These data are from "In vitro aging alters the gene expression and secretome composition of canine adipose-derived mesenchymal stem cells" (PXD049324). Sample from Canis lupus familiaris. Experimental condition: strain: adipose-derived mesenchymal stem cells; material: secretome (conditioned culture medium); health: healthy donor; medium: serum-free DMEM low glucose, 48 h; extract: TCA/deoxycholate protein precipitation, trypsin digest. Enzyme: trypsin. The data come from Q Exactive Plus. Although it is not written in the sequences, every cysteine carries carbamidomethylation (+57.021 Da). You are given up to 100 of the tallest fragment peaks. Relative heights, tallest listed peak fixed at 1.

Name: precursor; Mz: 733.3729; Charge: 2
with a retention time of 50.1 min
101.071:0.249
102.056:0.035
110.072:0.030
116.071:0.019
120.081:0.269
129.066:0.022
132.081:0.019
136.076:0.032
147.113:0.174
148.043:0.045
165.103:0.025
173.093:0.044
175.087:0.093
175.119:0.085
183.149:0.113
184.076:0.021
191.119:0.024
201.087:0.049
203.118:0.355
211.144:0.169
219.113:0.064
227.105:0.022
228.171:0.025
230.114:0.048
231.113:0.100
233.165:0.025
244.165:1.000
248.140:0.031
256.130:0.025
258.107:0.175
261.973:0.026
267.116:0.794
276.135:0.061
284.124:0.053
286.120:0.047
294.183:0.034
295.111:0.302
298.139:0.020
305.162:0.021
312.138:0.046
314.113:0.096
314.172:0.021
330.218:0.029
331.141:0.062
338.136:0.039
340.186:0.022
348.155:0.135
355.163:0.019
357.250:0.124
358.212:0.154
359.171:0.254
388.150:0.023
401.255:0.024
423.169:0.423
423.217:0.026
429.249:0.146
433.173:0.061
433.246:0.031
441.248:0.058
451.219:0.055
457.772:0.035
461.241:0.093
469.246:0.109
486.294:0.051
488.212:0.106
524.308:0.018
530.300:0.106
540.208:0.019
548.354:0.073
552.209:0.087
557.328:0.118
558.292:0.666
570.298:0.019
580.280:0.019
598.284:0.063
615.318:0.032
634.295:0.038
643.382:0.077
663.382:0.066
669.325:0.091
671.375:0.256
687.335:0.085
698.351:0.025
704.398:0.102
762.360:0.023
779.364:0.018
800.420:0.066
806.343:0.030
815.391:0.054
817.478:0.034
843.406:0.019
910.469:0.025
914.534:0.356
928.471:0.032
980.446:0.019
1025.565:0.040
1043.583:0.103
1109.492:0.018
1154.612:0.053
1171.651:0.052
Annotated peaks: 147.113 -> y1 +K; 244.165 -> y2 +P; 357.250 -> y3 +I; 486.294 -> y4 +E; 557.328 -> y5 +A; 704.398 -> y6 +F; 817.478 -> y7 +L; 914.534 -> y8 +P; 457.772 -> y8^2+; 1043.583 -> y9 +E; 1171.651 -> y10 +Q; 295.111 -> b2 +M(+15.99)F; 423.169 -> b3 +Q; 552.209 -> b4 +E; 762.360 -> b6 +PL; 980.446 -> b8 +FA; 1109.492 -> b9 +E; 1025.565 -> y9-H2O; 1154.612 -> y10-NH3; 231.113 -> b2-CH4SO; 359.171 -> b3-CH4SO; 488.212 -> b4-CH4SO; 698.351 -> b6-CH4SO; 267.116 -> a2; 173.093 -> internal AE-CO; 183.149 -> internal PL-CO; 191.119 -> internal FA-CO; 201.087 -> internal AE; 211.144 -> internal PL; 219.113 -> internal FA; 227.105 -> internal EP; 230.114 -> internal QE-CO; 248.140 -> internal FQ-CO; 258.107 -> internal QE; 276.135 -> internal FQ; 314.172 -> internal AEI; 340.186 -> internal EPL; 348.155 -> internal FAE; 355.163 -> internal QEP; 358.212 -> internal PLF; 429.249 -> internal PLFA; 461.241 -> internal LFAE; 558.292 -> internal PLFAE; 671.375 -> internal PLFAEI; 101.071 -> imm. Q; 102.056 -> imm. E; 120.081 -> imm. F
Proposed peptide: M(+15.99)FQEPLFAEIPK (prob. 0.99)
Precursor error: -0.7 ppm | Explained intensity: 73% | Backbone bonds with an ion: 10 of 11 | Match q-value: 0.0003 | Protein match: Procathepsin L (CTSL, Q9GL24) | Species: Canis lupus | Residues whose order the peaks leave open: M1-F2